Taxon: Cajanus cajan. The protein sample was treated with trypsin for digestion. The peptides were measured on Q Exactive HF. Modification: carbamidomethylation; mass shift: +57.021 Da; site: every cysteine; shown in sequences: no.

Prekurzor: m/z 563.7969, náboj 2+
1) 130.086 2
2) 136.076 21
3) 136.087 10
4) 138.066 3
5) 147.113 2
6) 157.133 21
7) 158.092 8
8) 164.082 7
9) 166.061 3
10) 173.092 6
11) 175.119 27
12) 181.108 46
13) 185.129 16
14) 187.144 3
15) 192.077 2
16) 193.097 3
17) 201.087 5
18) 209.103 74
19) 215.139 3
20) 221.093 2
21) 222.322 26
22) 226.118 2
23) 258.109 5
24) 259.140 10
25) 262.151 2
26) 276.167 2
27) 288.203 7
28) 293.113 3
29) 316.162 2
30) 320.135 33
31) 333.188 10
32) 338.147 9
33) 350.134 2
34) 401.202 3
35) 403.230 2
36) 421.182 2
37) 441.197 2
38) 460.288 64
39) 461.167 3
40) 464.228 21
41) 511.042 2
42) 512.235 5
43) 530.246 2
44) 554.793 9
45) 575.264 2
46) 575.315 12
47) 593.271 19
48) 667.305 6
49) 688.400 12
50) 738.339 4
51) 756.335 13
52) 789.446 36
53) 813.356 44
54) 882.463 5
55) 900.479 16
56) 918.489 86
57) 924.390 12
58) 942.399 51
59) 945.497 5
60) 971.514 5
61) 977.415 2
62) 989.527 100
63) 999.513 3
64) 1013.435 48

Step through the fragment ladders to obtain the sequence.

The precursor at m/z 563.7969, charge 2+, has a neutral mass of 1125.579 Da.

y series, C-terminal end first, starting from the mass of water plus a proton (19.018):
y1 175.119: +156.101 = R
y2 276.167: +101.048 = T
y4 460.288: +184.121 = a mass that would fit A + L/I
y5 575.315: +115.027 = D
y6 688.400: +113.085 = L/I
y7 789.446: +101.046 = T
y8 918.489: +129.043 = E
y9 989.527: +71.038 = A
Last y ion to whole peptide (MH+): 137.06 = H

For the b series, read from the N-terminus and start from a proton (1.007):
b2 209.103: +208.096 = a mass that would fit A + H
b3 338.147: +129.044 = E
b 667.305: +329.158 = an unread stretch
b 738.339: +71.034 = A
Subtract the last b ion from the whole peptide (MH+, less water): 370.24 = an unread stretch

The complement of y 276.167 lies 113.09 from b 738.339: L/I

The match is the peptide HAETLDAITR. Its calculated mass is 1125.578 Da. Note that the steps do not separate L from I.

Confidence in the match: 99%
Fragment assignments: internal-AI-CO = 157.133; y1-NH3 = 158.092; internal-AE-CO = 173.092; y1 = 175.119; a2 = 181.108; internal-AI = 185.129; internal-TL-CO = 187.144; internal-AE = 201.087; b2 = 209.103; internal-TL = 215.139; y2-NH3 = 259.140; y2 = 276.167; b3-H2O = 320.135; b3 = 338.147; internal-TLDA = 401.202; b4-H2O = 421.182; y4 = 460.288; precursor-H2O^2 = 554.793; y5 = 575.315; b6 = 667.305; y6 = 688.400; b7 = 738.339; y7 = 789.446; y8-H2O = 900.479; y8 = 918.489; y9-H2O = 971.514; y9 = 989.527